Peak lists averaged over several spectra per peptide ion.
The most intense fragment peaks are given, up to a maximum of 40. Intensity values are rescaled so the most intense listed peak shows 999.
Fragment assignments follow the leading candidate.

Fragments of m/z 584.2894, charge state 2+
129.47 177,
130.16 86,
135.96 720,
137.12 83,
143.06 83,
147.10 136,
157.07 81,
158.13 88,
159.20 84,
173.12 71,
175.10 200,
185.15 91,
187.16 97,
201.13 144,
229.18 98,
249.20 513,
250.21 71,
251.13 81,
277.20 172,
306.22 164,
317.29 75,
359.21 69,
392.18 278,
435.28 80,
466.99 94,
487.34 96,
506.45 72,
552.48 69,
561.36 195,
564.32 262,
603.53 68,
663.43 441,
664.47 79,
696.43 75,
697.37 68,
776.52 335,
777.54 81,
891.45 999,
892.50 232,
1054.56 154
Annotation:
y1 +R: 175.10
y2 +M: 306.22
y3 +E: 435.28
y4 +E: 564.32
y5 +V: 663.43
y6 +I: 776.52
y7 +D: 891.45
y8 +Y: 1054.56
b2 +LY: 277.20
b3 +D: 392.18
y1-H2O: 157.07
y1-NH3: 158.13
b4-H2O: 487.34
a2: 249.20
immonium Y: 135.96
y5 isotope: 664.47
y6 isotope: 777.54
y7 isotope: 892.50
Interpretation: LYDIVEEMR, confident, 99%
PTMs: none
Explained intensity: 70%
Backbone bonds with an ion: 8 of 8

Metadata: The specimen is from Zea mays. Fragment ions were generated by HCD. Fragment masses are of low resolution, good to about 0.5 m/z.